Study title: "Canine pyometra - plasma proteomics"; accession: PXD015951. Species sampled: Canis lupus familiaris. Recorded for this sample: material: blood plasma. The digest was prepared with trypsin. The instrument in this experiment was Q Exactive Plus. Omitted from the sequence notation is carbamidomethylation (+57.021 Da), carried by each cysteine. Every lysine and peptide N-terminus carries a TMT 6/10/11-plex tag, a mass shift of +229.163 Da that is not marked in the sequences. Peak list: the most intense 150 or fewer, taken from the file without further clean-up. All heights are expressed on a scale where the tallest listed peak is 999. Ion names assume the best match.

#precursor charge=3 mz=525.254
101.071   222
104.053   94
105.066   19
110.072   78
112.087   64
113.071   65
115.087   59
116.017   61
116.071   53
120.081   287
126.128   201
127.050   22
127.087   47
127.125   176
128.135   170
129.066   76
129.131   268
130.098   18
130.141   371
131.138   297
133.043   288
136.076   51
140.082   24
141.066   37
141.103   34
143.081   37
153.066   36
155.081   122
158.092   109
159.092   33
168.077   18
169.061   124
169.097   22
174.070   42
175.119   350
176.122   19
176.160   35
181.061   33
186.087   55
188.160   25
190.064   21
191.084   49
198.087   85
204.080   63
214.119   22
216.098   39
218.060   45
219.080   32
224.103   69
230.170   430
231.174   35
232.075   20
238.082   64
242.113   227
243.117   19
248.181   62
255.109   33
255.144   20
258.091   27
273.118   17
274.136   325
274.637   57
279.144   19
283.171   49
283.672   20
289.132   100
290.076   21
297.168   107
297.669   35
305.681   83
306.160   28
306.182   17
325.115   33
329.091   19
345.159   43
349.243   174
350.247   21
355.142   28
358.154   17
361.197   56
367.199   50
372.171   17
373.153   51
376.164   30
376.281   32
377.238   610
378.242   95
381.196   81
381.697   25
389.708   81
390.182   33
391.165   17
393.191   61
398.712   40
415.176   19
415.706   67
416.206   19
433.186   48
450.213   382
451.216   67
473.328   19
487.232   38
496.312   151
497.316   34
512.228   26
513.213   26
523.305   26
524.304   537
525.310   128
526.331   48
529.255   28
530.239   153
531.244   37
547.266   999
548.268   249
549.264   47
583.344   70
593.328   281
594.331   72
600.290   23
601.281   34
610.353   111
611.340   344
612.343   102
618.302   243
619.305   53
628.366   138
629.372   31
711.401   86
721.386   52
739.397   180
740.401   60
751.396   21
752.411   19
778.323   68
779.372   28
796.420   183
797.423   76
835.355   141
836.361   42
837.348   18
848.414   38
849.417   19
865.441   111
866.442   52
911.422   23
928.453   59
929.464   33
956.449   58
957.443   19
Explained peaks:
mz,ion
101.071,imm(Q)
104.053,imm(M)
112.087,imm(R-NH3)
120.081,imm(F)
126.128,reporter
127.087,internal-PG-CO
127.125,reporter
128.135,reporter
129.131,reporter
130.141,reporter
131.138,reporter
133.043,imm(C(cam))
141.103,internal-AP-CO
155.081,internal-PG
158.092,y1-NH3+
169.097,internal-AP
175.119,y1+
176.122,y1+ isotope
186.087,internal-QG
190.064,internal-GC-CO
191.084,internal-SM-CO
198.087,internal-SQ-H2O
204.080,internal-CA-CO
216.098,internal-SQ
218.060,internal-GC
219.080,internal-SM
224.103,internal-PGS-H2O
230.170,intact tag
231.174,intact tag isotope
232.075,internal-CA
242.113,internal-PGS
243.117,internal-PGS isotope
255.109,internal-SQG-H2O
273.118,internal-SQG
274.136,y5++
274.637,y5++ isotope
289.132,y2-NH3+
306.160,y2+
349.243,a1+
350.247,a1+ isotope
373.153,internal-PGSM
376.164,y3-NH3+
377.238,b1+
378.242,b1+ isotope
393.191,y3+
433.186,y4-NH3+
450.213,y4+
451.216,y4+ isotope
496.312,a2+
497.316,a2+ isotope
529.255,y5-H2O+
530.239,y5-NH3+
531.244,y5-NH3+ isotope
547.266,y5+
548.268,y5+ isotope
583.344,a3+
593.328,b3-H2O+
594.331,b3-H2O+ isotope
600.290,y6-H2O+
601.281,y6-NH3+
611.340,b3+
612.343,b3+ isotope
618.302,y6+
619.305,y6+ isotope
711.401,a4+
721.386,b4-H2O+
739.397,b4+
740.401,b4+ isotope
796.420,b5+
797.423,b5+ isotope
835.355,y8+
836.361,y8+ isotope
928.453,a6+
956.449,b6+
Proposed peptides:
#1 FFSQGCAPGSMR	almost certain, 99%
Molecular formula: C65[13C]4H105N18[15N]O19S2
Calculated mass: 1572.7380 Da
Matched intensity: 73%
Stretches of unproven order: F2-S3